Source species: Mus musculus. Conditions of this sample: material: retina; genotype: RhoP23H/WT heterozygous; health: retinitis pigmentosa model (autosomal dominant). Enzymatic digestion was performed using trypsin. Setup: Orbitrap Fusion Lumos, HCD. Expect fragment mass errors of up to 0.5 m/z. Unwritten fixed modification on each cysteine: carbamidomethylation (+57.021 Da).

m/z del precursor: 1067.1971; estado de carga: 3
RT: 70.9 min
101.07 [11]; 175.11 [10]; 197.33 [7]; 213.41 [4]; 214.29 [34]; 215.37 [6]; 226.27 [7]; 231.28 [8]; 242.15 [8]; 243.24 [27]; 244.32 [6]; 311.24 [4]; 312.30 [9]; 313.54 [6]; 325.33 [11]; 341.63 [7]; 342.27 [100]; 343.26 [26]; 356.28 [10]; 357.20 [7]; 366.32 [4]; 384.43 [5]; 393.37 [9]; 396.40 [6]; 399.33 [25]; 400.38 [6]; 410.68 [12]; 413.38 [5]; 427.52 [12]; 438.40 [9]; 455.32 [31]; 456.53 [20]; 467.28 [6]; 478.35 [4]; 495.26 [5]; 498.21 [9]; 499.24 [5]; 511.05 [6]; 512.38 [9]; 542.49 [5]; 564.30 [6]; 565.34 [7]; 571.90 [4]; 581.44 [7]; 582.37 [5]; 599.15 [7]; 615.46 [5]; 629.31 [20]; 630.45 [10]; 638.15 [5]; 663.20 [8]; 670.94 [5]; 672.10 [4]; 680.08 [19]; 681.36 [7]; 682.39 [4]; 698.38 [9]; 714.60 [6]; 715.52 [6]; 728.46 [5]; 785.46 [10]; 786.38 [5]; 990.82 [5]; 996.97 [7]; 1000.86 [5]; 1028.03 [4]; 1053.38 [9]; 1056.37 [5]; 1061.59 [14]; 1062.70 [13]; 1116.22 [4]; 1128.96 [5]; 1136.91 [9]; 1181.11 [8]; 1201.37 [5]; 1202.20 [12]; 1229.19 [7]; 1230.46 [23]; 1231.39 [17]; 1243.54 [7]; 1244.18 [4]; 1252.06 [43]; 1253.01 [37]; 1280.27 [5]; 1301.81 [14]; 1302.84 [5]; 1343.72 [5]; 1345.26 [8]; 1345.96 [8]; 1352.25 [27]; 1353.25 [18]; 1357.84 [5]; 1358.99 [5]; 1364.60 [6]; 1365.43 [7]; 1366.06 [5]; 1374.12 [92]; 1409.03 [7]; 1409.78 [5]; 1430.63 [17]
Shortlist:
* VNQIGSVTESLQACK(+43.01)LAQSNGWGVMVSHR | possible
* VNQIGSVTESIQACK(+43.01)LAQSNGWGVMVSHR | unlikely
I/L variants: identical fragment masses.
Interpreted peaks, assuming the first:
175.11 y1
312.30 y2
399.33 y3
498.21 y4
629.31 y5
728.46 y6
785.46 y7
393.37 y7 2+
615.46 y11 2+
1357.84 y12
1136.91 y20 2+
1201.37 y21 2+
1252.06 y22 2+
214.29 b2
342.27 b3
455.32 b4
512.38 b5
698.38 b7
438.40 b4-NH3
581.44 b6-H2O
1061.59 precursor-H2O 3+
400.38 y3 isotope
630.45 y5 isotope
786.38 y7 isotope
1358.99 y12 isotope